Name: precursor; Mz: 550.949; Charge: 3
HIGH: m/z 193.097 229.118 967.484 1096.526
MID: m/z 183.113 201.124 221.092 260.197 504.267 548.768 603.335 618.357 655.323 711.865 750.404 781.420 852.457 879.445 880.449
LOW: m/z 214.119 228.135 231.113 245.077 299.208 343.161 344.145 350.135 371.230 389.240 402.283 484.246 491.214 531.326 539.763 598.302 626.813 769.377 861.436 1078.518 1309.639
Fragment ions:
- 402.28: y3 +VKR
- 531.33: y4 +E
- 618.36: y5 +S
- 781.42: y6 +Y
- 852.46: y7 +A
- 967.48: y8 +D
- 484.25: y8++
- 1096.53: y9 +E
- 548.77: y9++
- 598.30: y10++ +V
- 626.81: y11++ +G
- 1309.64: y12 +G
- 655.32: y12++
- 711.87: y13++ +L
- 769.38: y14++ +D
- 229.12: b2 +LD
- 1078.52: y9-H2O
- 539.76: y9-H2O++
- 201.12: a2
- 214.12: GGV internal
- 228.14: LGG internal
- 245.08: ED internal
- 343.16: DLGG internal
- 344.15: VED internal
- 350.14: DAY internal
Suggested sequence: LDLGGVEDAYSEVKR
Probability: 99%
Modified residues: none; Calculated monoisotopic mass: 1649.8261 Da; Explained intensity: 55%; Bond coverage: 12 of 14; Protein match: Phosphoribosylaminoimidazole-succinocarboxamide synthase (purC, Q8KDT4); Residues: 216-230; Neutral mass: 1649.825 Da; Stretches of unproven order: V13-R15

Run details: The sample was sourced from Chlorobaculum tepidum TLS. The peptides result from digestion with trypsin. The fragmentation method was HCD.